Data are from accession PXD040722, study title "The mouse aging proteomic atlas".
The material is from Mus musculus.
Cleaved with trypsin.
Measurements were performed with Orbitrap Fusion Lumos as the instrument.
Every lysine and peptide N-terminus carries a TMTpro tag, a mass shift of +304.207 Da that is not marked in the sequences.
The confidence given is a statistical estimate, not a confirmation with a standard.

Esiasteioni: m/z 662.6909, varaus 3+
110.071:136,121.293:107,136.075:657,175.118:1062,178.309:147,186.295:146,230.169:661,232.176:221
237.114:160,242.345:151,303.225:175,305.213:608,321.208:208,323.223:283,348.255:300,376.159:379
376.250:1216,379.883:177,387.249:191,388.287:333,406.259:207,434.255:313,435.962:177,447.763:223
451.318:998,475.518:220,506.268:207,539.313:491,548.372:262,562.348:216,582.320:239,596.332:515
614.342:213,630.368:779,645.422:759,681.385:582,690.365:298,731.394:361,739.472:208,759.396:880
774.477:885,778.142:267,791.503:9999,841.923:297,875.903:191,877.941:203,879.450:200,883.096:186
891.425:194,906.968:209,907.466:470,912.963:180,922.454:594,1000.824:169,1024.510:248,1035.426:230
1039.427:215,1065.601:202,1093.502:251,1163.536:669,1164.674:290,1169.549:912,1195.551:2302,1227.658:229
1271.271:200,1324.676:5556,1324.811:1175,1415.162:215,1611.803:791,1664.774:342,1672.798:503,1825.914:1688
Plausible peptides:
1) AYGYYTGDPSKR | 99%
Modified residues: only the fixed ones
Chemical formula: C78[13C]14H138N18[15N]4O26
Calculated monoisotopic mass: 1985.0504 Da
Precursor mass error: +0.3 ppm
Bonds covered: 7 of 11
Observed mass: 1985.051 Da
Termini: one end was not made by the enzyme
Order not shown by the fragments: T6-D8, P9-K11
Identified fragments: 136.075 immonium Y | 175.118 y(1) | 305.213 whole tag | 348.255 a(1) | 376.250 b(1) | 387.249 y(4)-H2O^2+ | 539.313 b(2) | 596.332 b(3) | 759.396 b(4) | 774.477 y(4)-NH3 | 791.503 y(4) | 922.454 b(5) | 1195.551 b(8) | 1227.658 y(8)